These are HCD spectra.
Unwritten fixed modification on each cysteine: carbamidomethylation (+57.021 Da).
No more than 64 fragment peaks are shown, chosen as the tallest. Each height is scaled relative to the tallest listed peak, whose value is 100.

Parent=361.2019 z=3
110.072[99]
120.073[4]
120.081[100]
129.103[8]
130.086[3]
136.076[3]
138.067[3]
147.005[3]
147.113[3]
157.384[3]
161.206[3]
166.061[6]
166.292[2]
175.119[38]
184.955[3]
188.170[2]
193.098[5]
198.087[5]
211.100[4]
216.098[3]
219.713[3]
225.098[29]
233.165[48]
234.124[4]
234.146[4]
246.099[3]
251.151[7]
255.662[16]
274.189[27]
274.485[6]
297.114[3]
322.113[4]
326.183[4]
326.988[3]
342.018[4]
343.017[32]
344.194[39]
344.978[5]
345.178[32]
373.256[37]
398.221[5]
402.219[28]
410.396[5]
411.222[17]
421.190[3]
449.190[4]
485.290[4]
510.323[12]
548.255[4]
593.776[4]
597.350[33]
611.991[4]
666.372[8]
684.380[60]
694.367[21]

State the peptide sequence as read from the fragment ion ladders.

Precursor neutral mass is 1080.584 Da (m/z 361.2019, charge state 3+).

With water plus a proton (19.018) as the starting point, the y ladder from the C-terminus reads:
y1 175.119: +156.101 = R
y2 274.189: +99.070 = V
y3 373.256: +99.067 = V
y4 510.323: +137.067 = H
y5 597.350: +87.027 = S
y6 684.380: +87.030 = S
Taking the last y ion from MH+ leaves 397.21 = residues not identified by this step

Putting the steps together: [397.21]SSHVVR. This is not a full sequence.

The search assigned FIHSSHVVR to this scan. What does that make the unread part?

397.21: FIH, 397.211 by calculation
Peptide mass: 1080.583 Da (calculated).

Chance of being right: 99%
Assignments: 110.072 (imm(H)), 120.081 (imm(F)), 175.119 (y1), 225.098 (internal HS), 233.165 (a2), 234.124 (b4-H2O(2+)), 251.151 (internal IH), 255.662 (y4(2+)), 274.189 (y2), 274.485 (y7(3+)), 373.256 (y3), 398.221 (b3), 402.219 (y7-H2O(2+)), 411.222 (y7(2+)), 449.190 (internal HSSH), 510.323 (y4), 597.350 (y5), 666.372 (y6-H2O), 684.380 (y6)